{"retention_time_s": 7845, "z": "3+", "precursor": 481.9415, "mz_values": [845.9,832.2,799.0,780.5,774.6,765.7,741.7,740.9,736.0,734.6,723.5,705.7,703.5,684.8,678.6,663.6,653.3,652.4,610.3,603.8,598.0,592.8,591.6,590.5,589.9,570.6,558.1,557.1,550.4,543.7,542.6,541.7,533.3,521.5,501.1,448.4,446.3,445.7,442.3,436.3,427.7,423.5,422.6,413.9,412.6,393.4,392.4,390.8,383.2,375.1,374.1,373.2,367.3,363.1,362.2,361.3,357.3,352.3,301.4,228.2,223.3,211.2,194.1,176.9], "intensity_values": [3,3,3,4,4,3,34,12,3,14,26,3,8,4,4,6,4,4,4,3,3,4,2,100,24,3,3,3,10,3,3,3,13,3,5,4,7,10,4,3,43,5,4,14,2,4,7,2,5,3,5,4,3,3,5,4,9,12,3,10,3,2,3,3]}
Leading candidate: EKDILAAIGADLSK
How sure: very likely
Elemental formula: C63H110N16O22
Calculated mass: 1442.7981 Da
Error: +3.2 ppm
Cleavages seen: 5 of 13
Protein match: Aldehyde dehydrogenase (ALDH3A2, A0A3Q1LV44)
Protein's organism: Bos taurus
Measured neutral mass: 1442.803 Da
Fragment matches: {"352.3": "y7^2+", "373.2": "b3", "427.7": "b8^2+", "533.3": "y5", "590.5": "y6", "591.6": "y6 iso1", "652.4": "b6-H2O", "703.5": "y7", "723.5": "b7-H2O", "741.7": "b7", "774.6": "y8"}

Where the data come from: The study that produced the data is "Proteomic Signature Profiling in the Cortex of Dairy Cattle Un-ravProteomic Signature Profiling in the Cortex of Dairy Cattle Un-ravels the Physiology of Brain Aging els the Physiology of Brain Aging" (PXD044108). The sample derives from Bos taurus. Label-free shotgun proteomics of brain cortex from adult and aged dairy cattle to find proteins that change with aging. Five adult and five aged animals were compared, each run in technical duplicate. Experimental condition: material: brain cortex; health: healthy; treatment: aged (16-24 years). Digested with trypsin. Instrument = LTQ Orbitrap; fragmentation = CID. MS2 resolution: low (0.5 m/z tolerance).